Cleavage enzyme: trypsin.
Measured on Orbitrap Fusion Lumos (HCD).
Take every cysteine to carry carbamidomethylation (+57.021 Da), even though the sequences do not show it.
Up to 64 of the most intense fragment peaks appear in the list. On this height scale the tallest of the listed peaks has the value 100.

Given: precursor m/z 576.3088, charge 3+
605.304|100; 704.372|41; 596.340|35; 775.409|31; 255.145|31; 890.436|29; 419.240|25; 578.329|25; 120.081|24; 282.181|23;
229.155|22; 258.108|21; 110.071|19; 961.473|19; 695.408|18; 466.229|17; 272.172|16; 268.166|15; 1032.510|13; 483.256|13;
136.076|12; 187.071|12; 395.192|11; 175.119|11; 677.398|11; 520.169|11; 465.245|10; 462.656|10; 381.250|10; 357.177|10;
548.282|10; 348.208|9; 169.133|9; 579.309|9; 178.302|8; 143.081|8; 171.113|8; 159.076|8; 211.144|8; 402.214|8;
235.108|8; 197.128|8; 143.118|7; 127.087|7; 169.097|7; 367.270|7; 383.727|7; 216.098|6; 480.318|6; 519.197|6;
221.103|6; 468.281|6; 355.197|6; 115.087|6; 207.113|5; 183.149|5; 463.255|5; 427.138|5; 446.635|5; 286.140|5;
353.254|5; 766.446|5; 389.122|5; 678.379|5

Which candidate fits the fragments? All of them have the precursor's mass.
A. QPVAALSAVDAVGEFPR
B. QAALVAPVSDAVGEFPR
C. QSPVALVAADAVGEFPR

C - QSPVALVAADAVGEFPR. Totals of matched b and y ions: 8 for A, 8 for B and 15 for C.

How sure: almost certain, 99%
Ion assignments:
115.087: internal AA-CO
120.081: Imm-F
143.081: internal AA
143.118: internal VA-CO
159.076: internal AD-CO
169.133: internal PV-CO
171.113: internal VA
175.119: y1
187.071: internal AD
197.128: internal PV
216.098: b2
255.145: y2-NH3
258.108: internal AAD
268.166: internal PVA
272.172: y2
286.140: internal DAV
355.197: internal SPVA
357.177: internal VAAD
381.250: internal PVAL
395.192: b4-NH3
402.214: y3-NH3
419.240: y3
465.245: b5-H2O
466.229: b5-NH3
480.318: internal PVALV
483.256: b5
548.282: y4
578.329: b6-H2O
579.309: b6-NH3
596.340: b6
605.304: y5
677.398: b7-H2O
678.379: b7-NH3
695.408: b7
704.372: y6
766.446: b8
775.409: y7
890.436: y8
961.473: y9
1032.510: y10